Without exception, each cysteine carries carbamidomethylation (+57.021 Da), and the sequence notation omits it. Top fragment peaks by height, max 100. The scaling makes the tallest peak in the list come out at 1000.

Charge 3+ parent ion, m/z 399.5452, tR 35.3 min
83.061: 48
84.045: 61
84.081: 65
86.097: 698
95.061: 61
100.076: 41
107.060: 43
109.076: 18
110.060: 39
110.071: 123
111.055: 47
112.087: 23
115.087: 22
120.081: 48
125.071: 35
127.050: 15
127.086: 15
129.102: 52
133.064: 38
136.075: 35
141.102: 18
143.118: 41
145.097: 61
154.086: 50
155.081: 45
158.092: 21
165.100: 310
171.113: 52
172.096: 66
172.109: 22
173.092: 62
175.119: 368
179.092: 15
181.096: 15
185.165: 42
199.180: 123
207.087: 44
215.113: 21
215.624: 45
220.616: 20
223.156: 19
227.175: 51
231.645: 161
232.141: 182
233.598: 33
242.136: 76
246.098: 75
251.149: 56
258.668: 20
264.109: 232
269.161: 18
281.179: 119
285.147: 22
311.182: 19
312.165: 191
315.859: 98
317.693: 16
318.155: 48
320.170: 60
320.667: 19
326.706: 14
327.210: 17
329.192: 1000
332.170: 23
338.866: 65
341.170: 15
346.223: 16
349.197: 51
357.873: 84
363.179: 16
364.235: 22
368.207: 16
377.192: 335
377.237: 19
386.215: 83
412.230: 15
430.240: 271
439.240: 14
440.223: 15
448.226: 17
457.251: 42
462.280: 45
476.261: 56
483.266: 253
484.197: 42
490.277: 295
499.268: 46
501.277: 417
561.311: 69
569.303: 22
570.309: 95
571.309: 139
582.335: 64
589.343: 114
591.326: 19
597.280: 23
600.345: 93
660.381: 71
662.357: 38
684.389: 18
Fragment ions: 175.119 y1 +R, 232.141 y2 +G, 329.192 y3 +P, 165.100 y3++, 430.240 y4 +T, 215.624 y4++, 501.277 y5 +A, 600.345 y6 +V, 484.197 b4, 597.280 b5 +L, 158.092 y1-NH3, 215.113 y2-NH3, 311.182 y3-H2O, 312.165 y3-NH3, 412.230 y4-H2O, 483.266 y5-H2O, 242.136 y5-H2O++, 582.335 y6-H2O, 233.598 b4-H2O++, 127.086 int PG-CO, 143.118 int VA-CO, 145.097 int AT-CO, 155.081 int PG, 171.113 int VA, 173.092 int AT, 199.180 int LL-CO, 227.175 int LL, 86.097 immonium L/I, 110.071 immonium H, 112.087 immonium R-NH3
Best candidate: GCH(ox)LLVATPGR
Estimated probability: 70%
Lower-ranked matches: n/a
Precursor neutral mass: 1195.614 Da

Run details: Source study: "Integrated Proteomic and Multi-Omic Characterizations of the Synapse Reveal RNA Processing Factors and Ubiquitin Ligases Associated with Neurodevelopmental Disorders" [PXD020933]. The study's record names Homo sapiens and Mus musculus. Protease used: trypsin. Tandem mass spectra were obtained on Q Exactive by means of HCD fragmentation.